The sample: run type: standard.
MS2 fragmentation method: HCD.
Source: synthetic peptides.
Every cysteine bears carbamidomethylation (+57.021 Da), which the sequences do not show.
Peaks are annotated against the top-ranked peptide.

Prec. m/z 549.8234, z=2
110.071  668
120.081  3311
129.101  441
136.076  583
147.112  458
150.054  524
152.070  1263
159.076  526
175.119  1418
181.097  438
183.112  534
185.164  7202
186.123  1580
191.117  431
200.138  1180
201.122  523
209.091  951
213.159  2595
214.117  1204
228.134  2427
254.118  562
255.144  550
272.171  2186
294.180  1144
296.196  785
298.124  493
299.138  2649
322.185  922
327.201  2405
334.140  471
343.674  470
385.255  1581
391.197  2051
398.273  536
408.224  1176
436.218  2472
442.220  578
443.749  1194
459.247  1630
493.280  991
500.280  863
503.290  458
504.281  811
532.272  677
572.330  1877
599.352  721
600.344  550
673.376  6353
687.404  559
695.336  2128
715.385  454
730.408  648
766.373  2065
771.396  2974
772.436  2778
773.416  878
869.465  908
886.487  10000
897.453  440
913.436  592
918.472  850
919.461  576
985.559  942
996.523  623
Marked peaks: 110.071 = imm. H; 120.081 = imm. F; 175.119 = y1; 183.112 = int VT-H2O; 185.164 = a2; 186.123 = int VN-CO; 201.122 = int VT; 213.159 = b2; 214.117 = int VN; 322.185 = y2; 327.201 = b3; 442.220 = y3-NH3; 443.749 = y7++; 459.247 = y3; 493.280 = y8++; 572.330 = y4; 673.376 = y5; 772.436 = y6; 869.465 = y7-NH3; 886.487 = y7; 985.559 = y8
Top candidate: LVNVTIHFR
ID confidence: 0.99
Not ruled out: n/a
PTMs: none
Share of listed intensity explained: 53%
Backbone bonds with an ion: 8 of 8
Observed mass: 1097.632 Da
Residues whose order the peaks leave open: none